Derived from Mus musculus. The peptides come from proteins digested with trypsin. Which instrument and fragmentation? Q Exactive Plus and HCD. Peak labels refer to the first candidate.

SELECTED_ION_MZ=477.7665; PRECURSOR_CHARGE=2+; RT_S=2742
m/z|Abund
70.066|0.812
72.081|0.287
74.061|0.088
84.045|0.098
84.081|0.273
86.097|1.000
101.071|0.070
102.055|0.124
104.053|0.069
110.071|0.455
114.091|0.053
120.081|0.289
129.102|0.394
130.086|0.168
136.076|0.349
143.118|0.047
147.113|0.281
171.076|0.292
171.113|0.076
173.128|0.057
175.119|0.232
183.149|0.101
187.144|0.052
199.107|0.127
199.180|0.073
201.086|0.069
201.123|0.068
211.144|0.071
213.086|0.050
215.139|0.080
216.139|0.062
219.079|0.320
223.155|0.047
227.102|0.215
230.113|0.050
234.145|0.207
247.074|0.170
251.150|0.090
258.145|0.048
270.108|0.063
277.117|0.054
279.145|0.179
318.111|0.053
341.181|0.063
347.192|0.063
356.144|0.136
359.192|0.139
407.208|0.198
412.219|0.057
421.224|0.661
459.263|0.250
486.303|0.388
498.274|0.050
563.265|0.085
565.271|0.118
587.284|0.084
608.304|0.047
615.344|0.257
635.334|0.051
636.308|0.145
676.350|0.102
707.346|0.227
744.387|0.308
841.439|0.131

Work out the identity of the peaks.
175.119	y1 +R
486.303	y4 +PIT
615.344	y5 +E
744.387	y6 +E
841.439	y7 +P
421.224	y7^2
211.144	b2 +LP
412.219	y7-H2O^2
183.149	a2
356.144	internal PEE
70.066	imm. P
74.061	imm. T
84.045	imm. E-H2O
86.097	imm. L/I
102.055	imm. E

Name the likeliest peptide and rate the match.
LPEEPITR
P(correct): 0.99

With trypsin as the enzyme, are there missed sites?
None present.

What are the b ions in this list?
b2.